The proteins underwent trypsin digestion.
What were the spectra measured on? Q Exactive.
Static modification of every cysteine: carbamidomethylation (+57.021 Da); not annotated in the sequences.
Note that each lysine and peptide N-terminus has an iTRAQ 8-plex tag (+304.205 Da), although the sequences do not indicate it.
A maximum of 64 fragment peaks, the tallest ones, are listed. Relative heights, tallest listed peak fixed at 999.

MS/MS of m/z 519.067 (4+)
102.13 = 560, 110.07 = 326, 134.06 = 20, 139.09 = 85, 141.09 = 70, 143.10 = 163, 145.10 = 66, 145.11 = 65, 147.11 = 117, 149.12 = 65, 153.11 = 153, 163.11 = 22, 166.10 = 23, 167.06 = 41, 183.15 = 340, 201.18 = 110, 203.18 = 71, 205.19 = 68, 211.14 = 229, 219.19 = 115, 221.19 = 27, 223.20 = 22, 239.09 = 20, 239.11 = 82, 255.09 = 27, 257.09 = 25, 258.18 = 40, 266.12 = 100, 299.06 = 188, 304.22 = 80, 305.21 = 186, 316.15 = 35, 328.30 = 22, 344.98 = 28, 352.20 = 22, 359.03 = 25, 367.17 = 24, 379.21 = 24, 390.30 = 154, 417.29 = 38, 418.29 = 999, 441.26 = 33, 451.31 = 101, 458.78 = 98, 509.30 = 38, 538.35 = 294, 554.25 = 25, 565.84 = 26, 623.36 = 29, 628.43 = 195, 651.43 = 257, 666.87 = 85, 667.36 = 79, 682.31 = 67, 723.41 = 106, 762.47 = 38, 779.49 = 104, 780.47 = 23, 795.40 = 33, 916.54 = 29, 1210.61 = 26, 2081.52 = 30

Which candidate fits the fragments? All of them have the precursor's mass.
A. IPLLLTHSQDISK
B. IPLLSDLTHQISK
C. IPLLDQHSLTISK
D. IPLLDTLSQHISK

B, namely IPLLSDLTHQISK.

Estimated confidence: 0.99
Assignments: 110.07 Imm-H | 183.15 int PL-CO | 211.14 int PL | 239.11 int TH | 266.12 int HQ | 305.21 tag ion | 316.15 int LSD | 352.20 int LTH | 367.17 int THQ | 379.21 int HQI | 390.30 a1 | 418.29 b1 | 451.31 y1 | 458.78 y5^2 | 509.30 y6^2 | 538.35 y2 | 565.84 y7^2 | 623.36 y8^2 | 628.43 b3 | 651.43 y3 | 666.87 y9^2 | 723.41 y10^2 | 762.47 y4-NH3 | 779.49 y4 | 916.54 y5